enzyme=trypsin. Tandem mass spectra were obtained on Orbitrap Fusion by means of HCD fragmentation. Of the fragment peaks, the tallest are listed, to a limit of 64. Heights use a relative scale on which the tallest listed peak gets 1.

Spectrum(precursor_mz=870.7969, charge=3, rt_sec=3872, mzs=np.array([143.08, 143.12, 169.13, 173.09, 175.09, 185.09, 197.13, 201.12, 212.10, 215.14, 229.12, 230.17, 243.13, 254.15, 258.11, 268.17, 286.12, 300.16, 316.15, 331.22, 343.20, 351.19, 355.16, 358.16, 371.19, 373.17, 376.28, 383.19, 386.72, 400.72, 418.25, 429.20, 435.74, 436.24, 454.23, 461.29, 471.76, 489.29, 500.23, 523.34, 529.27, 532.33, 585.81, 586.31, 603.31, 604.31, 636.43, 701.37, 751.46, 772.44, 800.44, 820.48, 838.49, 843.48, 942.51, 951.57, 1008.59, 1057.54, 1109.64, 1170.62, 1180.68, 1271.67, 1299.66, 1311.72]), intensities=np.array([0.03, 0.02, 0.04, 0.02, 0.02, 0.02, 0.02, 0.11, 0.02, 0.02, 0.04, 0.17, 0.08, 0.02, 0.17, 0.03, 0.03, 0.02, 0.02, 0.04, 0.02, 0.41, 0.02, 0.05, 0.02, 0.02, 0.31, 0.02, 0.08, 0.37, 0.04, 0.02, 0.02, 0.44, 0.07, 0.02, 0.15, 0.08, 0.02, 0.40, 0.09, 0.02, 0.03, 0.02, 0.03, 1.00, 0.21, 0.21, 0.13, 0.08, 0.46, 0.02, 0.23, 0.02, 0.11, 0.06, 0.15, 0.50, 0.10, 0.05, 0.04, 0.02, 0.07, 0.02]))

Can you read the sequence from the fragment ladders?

The neutral mass calculated from the precursor m/z 870.7969 and charge 3+ is 2609.369 Da.

With water plus a proton (19.018) as the starting point, the y ladder from the C-terminus reads:
y1 376.28: +357.26 = K(+229.16)
y2 523.34: +147.06 = F
y3 636.43: +113.09 = L/I
y4 751.46: +115.03 = D
y5 838.49: +87.03 = S
y6 951.57: +113.08 = L/I
y7 1008.59: +57.02 = G
y8 1109.64: +101.05 = T
y9 1180.68: +71.04 = A
y10 1311.72: +131.04 = M
Mass difference, last y ion to MH+: 1298.66 = a gap, left open

Reading from the N-terminal end, the b series starts at a proton (1.007):
b1 331.22: +330.21 = T with the terminal +229.16
b2 418.25: +87.03 = S
b3 489.29: +71.04 = A
b4 604.31: +115.02 = D
b5 701.37: +97.06 = P
b6 800.44: +99.07 = V
b8 942.51: +142.07 = a gap consistent with A + A
b9 1057.54: +115.03 = D
b10 1170.62: +113.08 = L/I
b11 1299.66: +129.04 = E

That gives (tmt)-TSADPV[142.07]DLEMATGLSDLFK(tmt); these steps do not settle the rest. L = Leu or Ile.

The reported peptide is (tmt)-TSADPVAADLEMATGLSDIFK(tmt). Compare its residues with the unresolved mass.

- AA: calculated 142.074, observed 142.07
Peptide mass: 2609.366 Da (calculated).

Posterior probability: 0.99
Peak assignments: 604.31 (b_4) | 1057.54 (b_9) | 800.44 (b_6) | 523.34 (y_2) | 376.28 (y_1) | 838.49 (y_5) | 636.43 (y_3) | 701.37 (b_5) | 258.11 (internal AAD) | 230.17 (tag ion) | 1008.59 (y_7) | 751.46 (y_4) | 942.51 (b_8) | 201.12 (internal LS) | 1109.64 (y_8) | 489.29 (b_3) | 772.44 (a_6) | 243.13 (internal LE) | 1299.66 (b_11) | 454.23 (internal PVAAD) | 951.57 (y_6) | 1170.62 (b_10) | 358.16 (internal DLE) | 169.13 (internal PV-CO) | 229.12 (internal DL) | 1180.68 (y_9) | 418.25 (b_2) | 331.22 (b_1) | 268.17 (internal PVA) | 143.08 (internal AA) | 586.31 (b_4-H2O) | 300.16 (internal ADL) | 429.20 (internal ADLE) | 173.09 (internal AT) | 343.20 (internal ATGL) | 820.48 (y_5-H2O) | 461.29 (a_3) | 371.19 (internal AADL) | 1311.72 (y_10) | 316.15 (internal LSD) | 197.13 (internal PV) | 373.17 (internal GLSD) | 215.14 (internal LE-CO) | 383.19 (internal ADPV) | 1271.67 (a_11)